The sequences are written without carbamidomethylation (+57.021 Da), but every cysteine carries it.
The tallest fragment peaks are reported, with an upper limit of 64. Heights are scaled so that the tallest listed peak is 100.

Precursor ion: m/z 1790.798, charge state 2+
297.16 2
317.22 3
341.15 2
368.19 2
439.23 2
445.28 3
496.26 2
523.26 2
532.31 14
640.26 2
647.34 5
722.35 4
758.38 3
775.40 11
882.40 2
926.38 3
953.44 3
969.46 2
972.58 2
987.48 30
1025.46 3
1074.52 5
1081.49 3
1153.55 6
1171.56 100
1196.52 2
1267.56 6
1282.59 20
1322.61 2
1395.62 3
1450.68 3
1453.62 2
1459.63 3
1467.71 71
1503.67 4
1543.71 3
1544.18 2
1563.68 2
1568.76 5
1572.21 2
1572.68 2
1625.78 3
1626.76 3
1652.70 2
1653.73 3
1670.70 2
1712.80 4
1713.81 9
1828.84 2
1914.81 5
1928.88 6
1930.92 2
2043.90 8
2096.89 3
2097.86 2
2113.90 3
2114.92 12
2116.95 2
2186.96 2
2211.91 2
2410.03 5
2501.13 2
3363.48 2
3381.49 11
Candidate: AGAPAAGPESGSGAGEQAADTDSGTPAQPSPDQDSGAAVK (confident)
Modifications: none
Calculated mass: 3579.5833 Da
Bonds covered: 25 of 39
Protein: SPFH domain / Band 7 family protein (SRIMR7_26010, A0ABY3Z5P4)
Position in protein: 46-85
Species: Streptomyces rimosus
Observed mass: 3579.581 Da
Order not fixed by the main ion series: A1-A3, P8-E9, S10-S12, G13-A14, G15-E16, T21-D22, P26-Q28, P31-D32, G36-A37, A38-K40
Assigned peaks: 317.22 = y(3), 445.28 = y(5), 532.31 = y(6), 647.34 = y(7), 775.40 = y(8), 987.48 = y(10), 1074.52 = y(11), 1171.56 = y(12), 1467.71 = y(15), 1568.76 = y(16), 1625.78 = y(17), 1712.80 = y(18), 1928.88 = y(20), 2043.90 = y(21), 2114.92 = y(22), 3381.49 = y(37), 297.16 = b(4), 368.19 = b(5), 439.23 = b(6), 496.26 = b(7), 722.35 = b(9), 953.44 = b(12), 1081.49 = b(14), 1267.56 = b(16), 1395.62 = b(17), 1652.70 = b(20), 2113.90 = b(25), 2410.03 = b(28), 758.38 = y(8)-17, 969.46 = y(10)-18, 1153.55 = y(12)-18, 1282.59 = y(13)-17, 1450.68 = y(15)-17, 3363.48 = y(37)-18, 2096.89 = b(25)-17, 341.15 = int PDQ, 523.26 = int PAAGPE, 640.26 = int PSPDQD

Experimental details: Organism: Streptomyces rimosus subsp. rimosus. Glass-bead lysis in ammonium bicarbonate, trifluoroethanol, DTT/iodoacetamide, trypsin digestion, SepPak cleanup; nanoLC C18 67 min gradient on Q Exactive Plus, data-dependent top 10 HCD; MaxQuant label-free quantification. The sample: material: cells. Protease: trypsin. Note that fragments of known charge are reported as if singly charged.